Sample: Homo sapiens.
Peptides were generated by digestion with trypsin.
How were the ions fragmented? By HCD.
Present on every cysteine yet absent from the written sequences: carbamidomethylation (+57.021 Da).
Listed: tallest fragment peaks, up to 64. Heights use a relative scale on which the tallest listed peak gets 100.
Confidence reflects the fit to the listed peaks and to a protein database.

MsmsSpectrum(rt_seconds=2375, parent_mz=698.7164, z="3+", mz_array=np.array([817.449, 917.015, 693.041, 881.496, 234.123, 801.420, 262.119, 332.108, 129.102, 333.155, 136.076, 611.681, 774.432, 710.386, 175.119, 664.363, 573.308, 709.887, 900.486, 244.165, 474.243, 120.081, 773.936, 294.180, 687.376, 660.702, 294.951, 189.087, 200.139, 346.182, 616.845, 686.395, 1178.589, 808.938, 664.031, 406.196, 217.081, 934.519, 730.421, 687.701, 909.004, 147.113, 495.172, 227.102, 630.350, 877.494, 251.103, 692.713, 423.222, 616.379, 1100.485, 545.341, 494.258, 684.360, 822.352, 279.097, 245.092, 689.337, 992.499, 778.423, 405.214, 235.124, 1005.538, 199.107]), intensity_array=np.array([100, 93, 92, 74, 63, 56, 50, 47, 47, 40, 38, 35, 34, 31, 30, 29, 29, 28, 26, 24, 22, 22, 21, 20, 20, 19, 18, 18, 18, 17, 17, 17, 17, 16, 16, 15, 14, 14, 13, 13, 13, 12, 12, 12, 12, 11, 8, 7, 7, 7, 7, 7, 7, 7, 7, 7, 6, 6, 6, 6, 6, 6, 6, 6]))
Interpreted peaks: 175.119 y1; 545.341 y5; 616.379 y6; 730.421 y7; 877.494 y8; 616.845 y11++; 709.887 y12++; 773.936 y13++; 817.449 y14++; 881.496 y15++; 917.015 y16++; 611.681 y16+++; 660.702 y17+++; 262.119 b2; 333.155 b3; 808.938 y14-NH3++; 245.092 b2-NH3; 423.222 b7-NH3++; 234.123 a2; 692.713 p-H2O+++; 693.041 p-NH3+++; 200.139 AK internal; 120.081 imm(F); 710.386 y12++ iso1; 774.432 y13++ iso1
ID: NFAKSKWRQAFNATAVVR 99%
Mods: none
Calculated mass: 2093.1283 Da
Explained intensity: 56%
Backbone bonds with an ion: 12 of 17
Protein: Calcium/calmodulin-dependent protein kinase type 1D (CAMK1D, Q8IU85)
Taxon: Homo sapiens
Neutral mass: 2093.127 Da